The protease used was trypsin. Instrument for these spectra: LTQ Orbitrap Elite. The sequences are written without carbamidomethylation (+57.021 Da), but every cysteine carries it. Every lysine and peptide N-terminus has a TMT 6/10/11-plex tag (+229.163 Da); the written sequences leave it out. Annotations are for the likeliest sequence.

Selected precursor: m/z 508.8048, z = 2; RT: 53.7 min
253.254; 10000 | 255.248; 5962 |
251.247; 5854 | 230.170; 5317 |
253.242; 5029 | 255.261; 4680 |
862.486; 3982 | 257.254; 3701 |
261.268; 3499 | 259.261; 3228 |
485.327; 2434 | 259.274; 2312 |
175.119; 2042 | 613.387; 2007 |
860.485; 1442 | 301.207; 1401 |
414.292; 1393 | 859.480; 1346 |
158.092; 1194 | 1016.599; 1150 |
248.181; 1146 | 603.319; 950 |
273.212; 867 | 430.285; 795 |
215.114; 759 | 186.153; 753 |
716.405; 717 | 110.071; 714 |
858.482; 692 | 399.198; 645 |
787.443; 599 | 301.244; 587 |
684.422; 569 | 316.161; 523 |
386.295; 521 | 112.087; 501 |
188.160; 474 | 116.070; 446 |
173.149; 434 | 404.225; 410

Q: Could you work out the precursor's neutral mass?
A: First m/z − 1.00728, then × 2: 1015.595 Da.

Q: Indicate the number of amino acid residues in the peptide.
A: It contains 8 residues.

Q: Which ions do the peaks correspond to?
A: 175.119 is y1 +R; 404.225 is y4 +ATG; 603.319 is y6 +AQ; 716.405 is y7 +I; 301.207 is b1 +A; 414.292 is b2 +I; 485.327 is b3 +A; 613.387 is b4 +Q; 684.422 is b5 +A; 158.092 is y1-NH3; 215.114 is y2-NH3; 316.161 is y3-NH3; 273.212 is a1; 386.295 is a2; 1016.599 is prec; 112.087 is immonium R-NH3; 230.170 is whole tag

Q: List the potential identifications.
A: AIAQATGR
Conf.: confident, 99%

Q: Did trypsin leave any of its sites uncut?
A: There are none.